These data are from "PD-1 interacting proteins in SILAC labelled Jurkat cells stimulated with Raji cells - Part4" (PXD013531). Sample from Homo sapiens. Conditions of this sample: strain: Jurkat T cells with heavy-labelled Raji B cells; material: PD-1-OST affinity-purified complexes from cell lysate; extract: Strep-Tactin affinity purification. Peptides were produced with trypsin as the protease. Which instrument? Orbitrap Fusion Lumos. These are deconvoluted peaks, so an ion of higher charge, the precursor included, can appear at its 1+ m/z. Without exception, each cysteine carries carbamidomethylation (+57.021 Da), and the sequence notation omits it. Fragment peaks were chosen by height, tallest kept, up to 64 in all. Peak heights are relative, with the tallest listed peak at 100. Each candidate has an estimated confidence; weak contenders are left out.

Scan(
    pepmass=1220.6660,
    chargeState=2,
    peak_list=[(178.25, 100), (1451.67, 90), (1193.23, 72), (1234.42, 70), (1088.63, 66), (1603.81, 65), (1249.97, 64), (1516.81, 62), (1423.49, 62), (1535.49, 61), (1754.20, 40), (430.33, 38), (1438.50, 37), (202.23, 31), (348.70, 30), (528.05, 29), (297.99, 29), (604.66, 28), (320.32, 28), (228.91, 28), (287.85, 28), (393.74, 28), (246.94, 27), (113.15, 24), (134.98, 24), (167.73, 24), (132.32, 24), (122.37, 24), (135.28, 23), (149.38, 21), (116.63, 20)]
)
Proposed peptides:
  M[Oxidation]LVIPPGLSEEEEALQK[Label:13C(6)15N(2)]K[Label:13C(6)15N(2)]FNK[Label:13C(6)15N(2)] - 30%
  MLVIPP[Oxidation]GLSEEEEALQK[Label:13C(6)15N(2)]K[Label:13C(6)15N(2)]FNK[Label:13C(6)15N(2)] - 5%
The site of the modification is ambiguous.
Annotated peaks for the leading candidate:
y12 1516.81
y13 1603.81